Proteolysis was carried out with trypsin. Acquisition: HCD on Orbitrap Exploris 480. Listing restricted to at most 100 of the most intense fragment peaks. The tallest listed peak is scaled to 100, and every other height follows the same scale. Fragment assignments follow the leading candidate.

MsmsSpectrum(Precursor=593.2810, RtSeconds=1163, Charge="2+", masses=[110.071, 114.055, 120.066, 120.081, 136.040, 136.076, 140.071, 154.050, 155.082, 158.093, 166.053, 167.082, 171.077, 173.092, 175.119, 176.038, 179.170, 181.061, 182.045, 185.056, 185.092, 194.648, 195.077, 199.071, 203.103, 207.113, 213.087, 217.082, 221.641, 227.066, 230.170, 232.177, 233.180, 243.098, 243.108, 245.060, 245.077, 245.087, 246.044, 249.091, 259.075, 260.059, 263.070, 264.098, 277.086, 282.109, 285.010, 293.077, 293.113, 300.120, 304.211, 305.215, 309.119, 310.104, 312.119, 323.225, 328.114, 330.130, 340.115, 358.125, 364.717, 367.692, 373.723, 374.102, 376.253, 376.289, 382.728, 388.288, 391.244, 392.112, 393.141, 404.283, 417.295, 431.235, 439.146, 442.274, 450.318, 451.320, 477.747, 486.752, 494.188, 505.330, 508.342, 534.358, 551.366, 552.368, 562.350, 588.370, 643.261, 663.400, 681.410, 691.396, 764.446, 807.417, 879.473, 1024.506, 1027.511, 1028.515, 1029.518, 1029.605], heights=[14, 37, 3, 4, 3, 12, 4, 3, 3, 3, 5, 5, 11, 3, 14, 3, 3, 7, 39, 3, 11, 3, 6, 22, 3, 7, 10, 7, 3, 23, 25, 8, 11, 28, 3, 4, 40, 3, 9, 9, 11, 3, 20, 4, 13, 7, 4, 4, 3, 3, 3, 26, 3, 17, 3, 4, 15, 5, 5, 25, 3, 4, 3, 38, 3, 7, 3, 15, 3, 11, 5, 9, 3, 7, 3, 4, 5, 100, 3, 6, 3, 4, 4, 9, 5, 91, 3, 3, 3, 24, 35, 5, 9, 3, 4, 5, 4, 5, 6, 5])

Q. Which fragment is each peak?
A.
* 451.320 = y1
* 552.368 = y2
* 681.410 = y3
* 114.055 = b1
* 243.098 = b2
* 358.125 = b3
* 534.358 = y2-H2O
* 663.400 = y3-H2O
* 764.446 = y4-CH4SO
* 879.473 = y5-CH4SO
* 340.115 = b3-H2O
* 330.130 = a3
* 374.102 = internal EDM(ox)-H2O
* 392.112 = internal EDM(ox)
* 305.215 = tag ion

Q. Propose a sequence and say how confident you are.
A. (ac)-AEDM(ox)ETK(tmtpro)
Posterior probability: 99%

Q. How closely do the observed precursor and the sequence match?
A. The calculated value is m/z 593.2851, and the resulting error is -6.8 ppm.

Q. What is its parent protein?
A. Cytochrome c oxidase subunit 6B1 (COX6B1, P14854), residues 2 to 8.

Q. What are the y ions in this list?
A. y1, y2 and y3.

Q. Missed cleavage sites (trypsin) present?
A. No, none.